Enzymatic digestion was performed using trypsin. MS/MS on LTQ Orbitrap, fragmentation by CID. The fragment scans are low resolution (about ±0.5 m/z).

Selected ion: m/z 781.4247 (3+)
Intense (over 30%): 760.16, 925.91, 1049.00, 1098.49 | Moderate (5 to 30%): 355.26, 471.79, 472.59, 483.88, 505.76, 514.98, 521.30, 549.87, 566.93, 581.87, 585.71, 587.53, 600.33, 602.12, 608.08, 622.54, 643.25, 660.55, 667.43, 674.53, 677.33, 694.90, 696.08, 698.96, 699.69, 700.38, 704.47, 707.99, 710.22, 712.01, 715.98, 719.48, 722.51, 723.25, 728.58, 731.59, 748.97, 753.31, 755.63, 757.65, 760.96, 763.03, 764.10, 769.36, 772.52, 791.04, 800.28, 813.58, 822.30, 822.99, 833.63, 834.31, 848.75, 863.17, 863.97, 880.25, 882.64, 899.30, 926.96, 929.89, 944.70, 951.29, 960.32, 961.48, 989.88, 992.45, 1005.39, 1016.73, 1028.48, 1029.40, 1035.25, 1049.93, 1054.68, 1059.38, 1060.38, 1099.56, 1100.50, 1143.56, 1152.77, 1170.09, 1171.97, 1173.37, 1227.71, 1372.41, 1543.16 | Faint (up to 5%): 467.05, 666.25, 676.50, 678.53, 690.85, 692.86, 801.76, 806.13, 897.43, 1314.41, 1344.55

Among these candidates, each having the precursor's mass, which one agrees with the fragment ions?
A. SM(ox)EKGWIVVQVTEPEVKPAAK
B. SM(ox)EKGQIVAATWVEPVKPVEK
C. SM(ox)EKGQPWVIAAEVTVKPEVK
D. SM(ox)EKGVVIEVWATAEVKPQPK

C: SM(ox)EKGQPWVIAAEVTVKPEVK. Series b and y, matched ions: 7 for A, 13 for B, 25 for C and 8 for D.

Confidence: 0.99
Fragment matches: y11²⁺ at 585.71, y5 at 600.33, b6 at 677.33, b13²⁺ at 722.51, b14-H2O²⁺ at 763.03, y7 at 800.28, b15-H2O²⁺ at 813.58, b15²⁺ at 822.30, y15²⁺ at 833.63, y16²⁺ at 897.43, y8 at 899.30, y17²⁺ at 925.91, b8 at 960.32, b8 isotope at 961.48, y9 at 1028.48, b19²⁺ at 1049.00, y19²⁺ at 1054.68, b9 at 1059.38, b20²⁺ at 1098.49, b12 at 1314.41